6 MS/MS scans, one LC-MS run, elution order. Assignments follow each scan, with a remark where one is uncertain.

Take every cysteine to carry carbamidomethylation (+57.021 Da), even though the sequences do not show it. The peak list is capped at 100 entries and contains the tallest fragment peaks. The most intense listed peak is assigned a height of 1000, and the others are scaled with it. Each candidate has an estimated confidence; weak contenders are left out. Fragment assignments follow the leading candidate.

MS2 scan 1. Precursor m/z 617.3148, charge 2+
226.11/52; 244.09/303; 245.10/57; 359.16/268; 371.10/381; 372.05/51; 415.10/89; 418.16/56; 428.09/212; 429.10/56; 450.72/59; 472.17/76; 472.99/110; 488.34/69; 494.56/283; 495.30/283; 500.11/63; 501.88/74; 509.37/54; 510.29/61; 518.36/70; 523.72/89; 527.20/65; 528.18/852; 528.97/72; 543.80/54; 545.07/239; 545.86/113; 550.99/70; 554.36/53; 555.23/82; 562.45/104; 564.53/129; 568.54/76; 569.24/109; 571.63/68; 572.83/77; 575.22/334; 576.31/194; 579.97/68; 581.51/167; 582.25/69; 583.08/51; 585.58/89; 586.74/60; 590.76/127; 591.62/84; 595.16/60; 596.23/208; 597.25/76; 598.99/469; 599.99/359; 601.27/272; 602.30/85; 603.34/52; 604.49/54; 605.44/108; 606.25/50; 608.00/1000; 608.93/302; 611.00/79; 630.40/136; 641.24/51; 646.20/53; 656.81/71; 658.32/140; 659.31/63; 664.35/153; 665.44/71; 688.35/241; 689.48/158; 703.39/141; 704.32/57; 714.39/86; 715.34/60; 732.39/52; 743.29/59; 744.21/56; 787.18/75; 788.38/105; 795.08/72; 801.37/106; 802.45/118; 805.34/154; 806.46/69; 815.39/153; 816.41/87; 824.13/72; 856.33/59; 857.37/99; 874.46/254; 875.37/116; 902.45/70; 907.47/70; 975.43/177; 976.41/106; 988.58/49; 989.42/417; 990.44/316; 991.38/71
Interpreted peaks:
244.09 y2+
359.16 y3+
472.17 y4+
601.27 y5+
714.39 y6+
815.39 y7+
975.43 y8+
418.16 b4+
874.46 b8+
989.42 b9+
226.11 y2-H2O+
743.29 b7-H2O+
856.33 b8-H2O+
608.00 prec-H2O++
602.30 y5+ isotope
816.41 y7+ isotope
875.37 b8+ isotope
976.41 y8+ isotope
990.44 b9+ isotope
Plausible peptides:
1. GSICTLELDPK via the M+1 peak: 99%
Molecular formula: C52H89N13O19S
Precursor neutral mass: 1232.615 Da (M+1 peak)

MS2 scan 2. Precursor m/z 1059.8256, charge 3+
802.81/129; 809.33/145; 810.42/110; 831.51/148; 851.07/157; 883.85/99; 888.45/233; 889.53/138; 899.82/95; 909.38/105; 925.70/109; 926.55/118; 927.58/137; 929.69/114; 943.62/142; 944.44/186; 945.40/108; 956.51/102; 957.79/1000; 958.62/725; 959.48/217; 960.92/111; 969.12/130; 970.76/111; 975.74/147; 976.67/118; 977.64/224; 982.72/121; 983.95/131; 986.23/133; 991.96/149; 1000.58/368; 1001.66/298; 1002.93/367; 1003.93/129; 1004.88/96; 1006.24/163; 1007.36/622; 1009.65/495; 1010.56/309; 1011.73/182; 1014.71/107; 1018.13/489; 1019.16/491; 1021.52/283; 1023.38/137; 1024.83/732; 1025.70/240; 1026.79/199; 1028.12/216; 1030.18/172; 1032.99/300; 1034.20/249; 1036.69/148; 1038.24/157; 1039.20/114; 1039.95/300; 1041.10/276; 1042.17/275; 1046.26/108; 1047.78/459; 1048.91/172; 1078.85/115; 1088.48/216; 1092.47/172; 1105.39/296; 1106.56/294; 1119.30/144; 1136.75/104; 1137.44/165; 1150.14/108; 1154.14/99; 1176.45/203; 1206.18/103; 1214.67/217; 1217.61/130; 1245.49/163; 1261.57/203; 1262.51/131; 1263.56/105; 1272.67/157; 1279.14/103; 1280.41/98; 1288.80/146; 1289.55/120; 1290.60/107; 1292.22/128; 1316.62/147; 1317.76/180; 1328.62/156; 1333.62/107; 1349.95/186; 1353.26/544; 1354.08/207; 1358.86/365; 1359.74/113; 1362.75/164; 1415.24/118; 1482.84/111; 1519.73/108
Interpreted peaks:
1018.13 y9+
1105.39 y10+
1176.45 y11+
1039.95 y19++
1358.86 y24++
888.45 b7+
831.51 b14++
944.44 b16++
1036.69 b18++
1353.26 b24++
889.53 b7+ isotope
Plausible peptides:
1. NCSVLQWNPDMSTQLILASDDDNSPSLR via the M+1 peak: 70%
Precursor neutral mass: 3176.455 Da (M+1 peak)

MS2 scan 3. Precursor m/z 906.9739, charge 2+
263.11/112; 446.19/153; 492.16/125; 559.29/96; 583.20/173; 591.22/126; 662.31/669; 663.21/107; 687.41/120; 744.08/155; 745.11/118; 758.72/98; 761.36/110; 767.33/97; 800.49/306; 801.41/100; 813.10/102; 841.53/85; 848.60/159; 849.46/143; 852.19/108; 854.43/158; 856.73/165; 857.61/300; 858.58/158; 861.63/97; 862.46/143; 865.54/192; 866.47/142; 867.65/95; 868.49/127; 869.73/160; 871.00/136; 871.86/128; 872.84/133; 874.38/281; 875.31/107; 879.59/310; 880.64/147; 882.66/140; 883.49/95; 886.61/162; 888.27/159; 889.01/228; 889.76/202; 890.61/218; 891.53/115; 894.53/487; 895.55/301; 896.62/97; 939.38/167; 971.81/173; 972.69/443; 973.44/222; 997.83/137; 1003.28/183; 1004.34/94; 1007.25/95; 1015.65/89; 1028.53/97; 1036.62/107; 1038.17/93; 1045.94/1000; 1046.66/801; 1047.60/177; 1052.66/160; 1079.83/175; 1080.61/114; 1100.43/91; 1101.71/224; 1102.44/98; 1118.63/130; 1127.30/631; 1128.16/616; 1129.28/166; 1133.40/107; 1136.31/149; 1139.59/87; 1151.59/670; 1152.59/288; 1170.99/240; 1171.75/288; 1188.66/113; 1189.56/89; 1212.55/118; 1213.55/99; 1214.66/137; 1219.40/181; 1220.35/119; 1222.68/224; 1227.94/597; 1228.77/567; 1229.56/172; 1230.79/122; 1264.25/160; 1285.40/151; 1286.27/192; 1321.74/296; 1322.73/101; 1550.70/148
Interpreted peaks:
263.11 y2+
492.16 y4+
591.22 y5+
662.31 y6+
761.36 y7+
874.38 y8+
1102.44 y10+
939.38 b9+
1052.66 b10+
1151.59 b11+
1222.68 b12+
1321.74 b13+
663.21 y6+ isotope
875.31 y8+ isotope
1152.59 b11+ isotope
1322.73 b13+ isotope
Plausible peptides:
1. VALQSPDVELVAVNDPF: 98%
Molecular formula: C82H129N19O27
Precursor neutral mass: 1811.933 Da

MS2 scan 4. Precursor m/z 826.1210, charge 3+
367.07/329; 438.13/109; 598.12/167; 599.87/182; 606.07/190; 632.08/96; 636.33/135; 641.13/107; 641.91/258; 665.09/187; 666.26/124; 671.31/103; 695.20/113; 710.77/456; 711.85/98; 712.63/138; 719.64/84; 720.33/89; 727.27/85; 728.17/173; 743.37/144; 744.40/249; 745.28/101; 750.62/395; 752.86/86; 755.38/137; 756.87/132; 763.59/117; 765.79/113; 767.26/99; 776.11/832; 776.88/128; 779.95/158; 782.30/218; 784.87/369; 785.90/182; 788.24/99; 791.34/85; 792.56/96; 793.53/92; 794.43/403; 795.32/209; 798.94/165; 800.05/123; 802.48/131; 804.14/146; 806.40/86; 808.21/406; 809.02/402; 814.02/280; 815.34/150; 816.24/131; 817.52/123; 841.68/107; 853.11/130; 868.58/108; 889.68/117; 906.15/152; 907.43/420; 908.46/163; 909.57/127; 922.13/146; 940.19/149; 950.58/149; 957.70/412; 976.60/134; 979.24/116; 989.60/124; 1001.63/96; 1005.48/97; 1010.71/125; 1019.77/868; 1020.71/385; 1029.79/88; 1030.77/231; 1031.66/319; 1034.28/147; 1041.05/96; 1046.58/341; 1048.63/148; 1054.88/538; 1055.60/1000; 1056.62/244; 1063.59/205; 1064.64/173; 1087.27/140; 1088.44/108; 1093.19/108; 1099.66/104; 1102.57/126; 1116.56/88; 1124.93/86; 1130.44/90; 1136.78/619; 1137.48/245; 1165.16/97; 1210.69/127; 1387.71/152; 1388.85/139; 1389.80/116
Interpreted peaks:
367.07 y3+
438.13 y4+
794.43 y7+
907.43 y8+
598.12 y11++
763.59 y14++
798.94 y15++
782.30 b7+
950.58 b9+
1063.59 b10+
1210.69 b11+
606.07 b11++
784.87 b15++
841.68 b16++
906.15 b17++
1019.77 b19++
1054.88 b20++
1136.78 b21++
1165.16 b22++
636.33 b6-NH3+
776.11 b15-H2O++
1046.58 b10-NH3+ or b20-H2O++
795.32 y7+ isotope
908.46 y8+ isotope
1064.64 b10+ isotope
Plausible peptides:
1. IALVQQEPALFASSILENIAYGK via the M+1 peak: 99%
Molecular formula: C114H183N27O34
Precursor neutral mass: 2475.341 Da (M+1 peak)

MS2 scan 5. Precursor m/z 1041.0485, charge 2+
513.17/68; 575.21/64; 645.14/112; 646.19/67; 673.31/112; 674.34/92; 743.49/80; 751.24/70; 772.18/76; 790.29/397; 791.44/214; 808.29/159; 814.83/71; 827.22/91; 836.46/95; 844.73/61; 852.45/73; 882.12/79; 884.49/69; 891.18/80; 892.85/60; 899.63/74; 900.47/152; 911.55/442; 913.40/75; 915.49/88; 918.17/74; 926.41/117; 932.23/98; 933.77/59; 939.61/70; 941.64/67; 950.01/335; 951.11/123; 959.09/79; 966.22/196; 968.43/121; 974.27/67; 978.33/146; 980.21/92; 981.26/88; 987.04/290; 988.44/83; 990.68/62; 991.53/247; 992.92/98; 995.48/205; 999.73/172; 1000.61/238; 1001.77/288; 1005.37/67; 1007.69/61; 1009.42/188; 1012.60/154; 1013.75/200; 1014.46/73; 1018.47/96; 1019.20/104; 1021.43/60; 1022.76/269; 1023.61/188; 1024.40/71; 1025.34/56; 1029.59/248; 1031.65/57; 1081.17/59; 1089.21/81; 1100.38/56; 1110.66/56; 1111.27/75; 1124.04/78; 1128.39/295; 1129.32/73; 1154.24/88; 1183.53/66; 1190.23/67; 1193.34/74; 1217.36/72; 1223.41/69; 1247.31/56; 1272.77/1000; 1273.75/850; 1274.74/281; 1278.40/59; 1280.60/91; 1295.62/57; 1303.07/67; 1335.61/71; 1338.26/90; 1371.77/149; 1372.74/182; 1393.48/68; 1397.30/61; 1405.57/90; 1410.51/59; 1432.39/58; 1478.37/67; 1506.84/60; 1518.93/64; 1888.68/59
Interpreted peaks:
575.21 y5+
915.49 y8+
1272.77 y11+
1371.77 y12+
1518.93 y13+
808.29 b8+
1018.47 b10+
1278.40 b12+
790.29 b8-H2O+
1031.65 prec-H2O++
791.44 b8-H2O+ isotope
1273.75 y11+ isotope
Plausible peptides:
1. EGGCGTFVPLFLNLITSVR via the M+1 peak: 85%
Molecular formula: C94H150N24O27S
Precursor neutral mass: 2080.082 Da (M+1 peak)

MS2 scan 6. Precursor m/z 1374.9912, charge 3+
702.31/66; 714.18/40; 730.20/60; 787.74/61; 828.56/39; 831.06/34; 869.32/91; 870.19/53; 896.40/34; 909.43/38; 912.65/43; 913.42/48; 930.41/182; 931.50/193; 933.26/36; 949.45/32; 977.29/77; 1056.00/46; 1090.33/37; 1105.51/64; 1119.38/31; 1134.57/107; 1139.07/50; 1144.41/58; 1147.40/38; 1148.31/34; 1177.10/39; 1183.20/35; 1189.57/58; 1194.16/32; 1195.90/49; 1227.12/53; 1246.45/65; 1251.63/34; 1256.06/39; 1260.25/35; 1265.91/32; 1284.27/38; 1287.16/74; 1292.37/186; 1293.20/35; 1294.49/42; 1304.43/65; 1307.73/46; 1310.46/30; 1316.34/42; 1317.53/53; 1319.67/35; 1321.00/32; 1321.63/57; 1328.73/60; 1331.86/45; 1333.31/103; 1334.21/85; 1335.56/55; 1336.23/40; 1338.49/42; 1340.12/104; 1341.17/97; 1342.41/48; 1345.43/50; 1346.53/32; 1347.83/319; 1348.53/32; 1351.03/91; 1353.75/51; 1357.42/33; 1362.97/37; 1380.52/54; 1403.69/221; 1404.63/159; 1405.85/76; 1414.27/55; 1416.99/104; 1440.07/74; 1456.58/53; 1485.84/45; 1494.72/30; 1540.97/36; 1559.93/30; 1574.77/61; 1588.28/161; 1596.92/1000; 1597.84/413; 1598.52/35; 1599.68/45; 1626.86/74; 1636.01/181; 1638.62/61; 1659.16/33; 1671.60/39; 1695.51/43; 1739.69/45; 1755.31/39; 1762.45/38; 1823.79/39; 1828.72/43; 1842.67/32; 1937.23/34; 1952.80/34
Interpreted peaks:
828.56 y8+
1403.69 y13+
869.32 y16++
1183.20 y22++
1340.12 y25++
730.20 b6+
930.41 b8+
1328.73 y12-H2O+
913.42 b8-NH3+
1351.03 b25-H2O++ or b25-NH3++
1404.63 y13+ isotope
Plausible peptides:
1. EQDEIDTVPDTEAAEIADILSEYGLGPEEYGPVVTSLR via the M+2 peak: 90%
Molecular formula: C179H278N42O69
Precursor neutral mass: 4121.952 Da (M+2 peak)

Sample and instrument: Digestion of the proteins employed trypsin. Fragmented using CID. Fragment m/z values are accurate only to about 0.5.